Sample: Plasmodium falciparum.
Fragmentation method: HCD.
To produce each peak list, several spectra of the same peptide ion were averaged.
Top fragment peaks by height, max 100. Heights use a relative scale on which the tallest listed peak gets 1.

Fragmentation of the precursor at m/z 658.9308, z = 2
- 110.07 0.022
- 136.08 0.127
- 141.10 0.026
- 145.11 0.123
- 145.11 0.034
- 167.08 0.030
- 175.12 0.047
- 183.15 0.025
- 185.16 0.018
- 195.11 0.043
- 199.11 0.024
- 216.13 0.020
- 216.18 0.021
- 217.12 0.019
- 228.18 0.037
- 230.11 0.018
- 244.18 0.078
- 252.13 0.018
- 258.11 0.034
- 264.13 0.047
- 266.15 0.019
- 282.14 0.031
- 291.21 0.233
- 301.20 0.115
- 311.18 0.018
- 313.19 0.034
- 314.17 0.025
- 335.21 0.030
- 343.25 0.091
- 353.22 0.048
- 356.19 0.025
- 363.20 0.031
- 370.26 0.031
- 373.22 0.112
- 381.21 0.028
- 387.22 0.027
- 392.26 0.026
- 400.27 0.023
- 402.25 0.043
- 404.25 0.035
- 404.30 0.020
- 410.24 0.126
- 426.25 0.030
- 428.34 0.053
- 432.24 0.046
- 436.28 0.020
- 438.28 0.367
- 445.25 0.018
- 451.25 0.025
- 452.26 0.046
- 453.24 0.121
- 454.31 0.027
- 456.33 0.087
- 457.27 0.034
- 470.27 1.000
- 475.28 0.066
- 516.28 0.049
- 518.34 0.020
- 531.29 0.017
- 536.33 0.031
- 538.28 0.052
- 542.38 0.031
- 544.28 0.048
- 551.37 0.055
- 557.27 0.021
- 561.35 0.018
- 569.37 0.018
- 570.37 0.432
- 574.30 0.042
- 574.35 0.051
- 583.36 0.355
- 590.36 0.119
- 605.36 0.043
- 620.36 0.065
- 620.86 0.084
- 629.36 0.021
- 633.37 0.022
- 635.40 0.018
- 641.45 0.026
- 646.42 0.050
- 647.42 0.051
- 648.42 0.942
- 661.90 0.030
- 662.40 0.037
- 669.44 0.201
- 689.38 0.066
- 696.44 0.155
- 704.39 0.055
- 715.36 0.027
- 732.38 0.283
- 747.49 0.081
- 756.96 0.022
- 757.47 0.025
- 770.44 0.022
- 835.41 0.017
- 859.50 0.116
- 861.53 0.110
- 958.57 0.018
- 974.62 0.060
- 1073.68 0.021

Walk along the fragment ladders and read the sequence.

Precursor record: m/z 658.9308 | charge 2+ | neutral mass 1315.847 Da.

y ions in order from the C-terminus, measured from water plus a proton (19.018):
y1 291.21: +272.19 = K(+144.10)
y2 438.28: +147.07 = F
y3 551.37: +113.09 = L/I
y4 648.42: +97.05 = P
y5 747.49: +99.07 = V
y6 861.53: +114.04 = N
y7 974.62: +113.09 = L/I
y8 1073.68: +99.06 = V
Remainder from the last y ion to MH+: 243.17 = V with the terminal +144.10

b ions in order from the N-terminus, measured from a proton (1.007):
b1 244.18: +243.17 = V with the terminal +144.10
b2 343.25: +99.07 = V
b3 456.33: +113.08 = L/I
b4 570.37: +114.04 = N
b5 669.44: +99.07 = V

Calculated mass 1315.847 Da; matched peptide (itraq4)-VVINVPIFK(itraq4). The ladders do not distinguish L from I.

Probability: 0.99
Explained peaks:
mz,ion
145.11,intact tag
216.18,a1
244.18,b1
291.21,y1
343.25,b2
428.34,a3
438.28,y2
456.33,b3
542.38,a4
551.37,y3
570.37,b4
641.45,a5
648.42,y4
669.44,b5
747.49,y5
861.53,y6
974.62,y7
1073.68,y8